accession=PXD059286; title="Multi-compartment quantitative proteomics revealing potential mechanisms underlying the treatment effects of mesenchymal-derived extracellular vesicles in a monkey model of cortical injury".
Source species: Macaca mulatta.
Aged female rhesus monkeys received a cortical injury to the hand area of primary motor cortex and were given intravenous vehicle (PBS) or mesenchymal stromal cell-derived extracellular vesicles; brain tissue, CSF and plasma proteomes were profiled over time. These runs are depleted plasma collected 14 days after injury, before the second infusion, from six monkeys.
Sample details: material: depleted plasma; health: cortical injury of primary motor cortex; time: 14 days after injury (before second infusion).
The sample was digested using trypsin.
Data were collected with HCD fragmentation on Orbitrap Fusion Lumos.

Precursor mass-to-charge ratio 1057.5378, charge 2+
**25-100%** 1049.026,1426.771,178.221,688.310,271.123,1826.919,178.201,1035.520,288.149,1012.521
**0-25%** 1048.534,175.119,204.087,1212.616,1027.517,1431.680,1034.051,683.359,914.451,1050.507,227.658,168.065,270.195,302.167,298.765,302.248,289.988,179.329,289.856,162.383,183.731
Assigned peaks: y1 +R = 175.119; y6 = 683.359; y9 +TVE = 1012.521; y13 = 1426.771; y17 = 1826.919; b2 +MR = 288.149; b6 = 688.310; y2-H2O = 270.195; b2-NH3 = 271.123; parent-H2O^2 = 1048.534; parent-NH3^2 = 1049.026
Call: MRPSTDTITVTVENSHGLR (fairly high)
Modified residues: none
Calculated monoisotopic mass: 2113.0586 Da
Error: +1.2 ppm
Matched intensity: 56%
Cleavages seen: 5 of 18
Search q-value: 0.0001
Measured neutral mass: 2113.061 Da